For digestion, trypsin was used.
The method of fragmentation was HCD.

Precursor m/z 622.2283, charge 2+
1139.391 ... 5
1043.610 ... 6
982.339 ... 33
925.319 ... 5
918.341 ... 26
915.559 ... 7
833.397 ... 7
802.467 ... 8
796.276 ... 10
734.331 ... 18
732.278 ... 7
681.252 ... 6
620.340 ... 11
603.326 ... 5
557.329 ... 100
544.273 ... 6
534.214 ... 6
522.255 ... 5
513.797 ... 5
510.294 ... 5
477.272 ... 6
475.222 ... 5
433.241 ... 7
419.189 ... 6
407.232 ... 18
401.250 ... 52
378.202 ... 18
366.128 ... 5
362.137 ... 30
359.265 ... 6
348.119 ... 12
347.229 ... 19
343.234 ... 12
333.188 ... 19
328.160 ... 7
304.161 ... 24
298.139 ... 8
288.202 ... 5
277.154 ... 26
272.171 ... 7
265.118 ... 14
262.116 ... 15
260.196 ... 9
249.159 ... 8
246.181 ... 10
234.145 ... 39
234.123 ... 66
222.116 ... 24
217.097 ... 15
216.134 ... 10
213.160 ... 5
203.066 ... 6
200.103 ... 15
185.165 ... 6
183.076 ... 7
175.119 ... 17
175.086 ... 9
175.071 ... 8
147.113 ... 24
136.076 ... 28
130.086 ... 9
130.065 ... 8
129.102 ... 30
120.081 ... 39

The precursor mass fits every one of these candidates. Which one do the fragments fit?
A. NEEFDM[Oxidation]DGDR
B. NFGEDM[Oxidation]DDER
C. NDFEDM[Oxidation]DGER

B
Matching b and y ions: 1 for A, 9 for B and 2 for C.

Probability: 99%
Peaks accounted for: 175.119 -> y1, 304.161 -> y2, 419.189 -> y3, 534.214 -> y4, 681.252 -> y5, 796.276 -> y6, 925.319 -> y7, 982.339 -> y8, 262.116 -> b2, 732.278 -> y6-CH4SO, 918.341 -> y8-CH4SO, 234.123 -> a2, 120.081 -> immonium F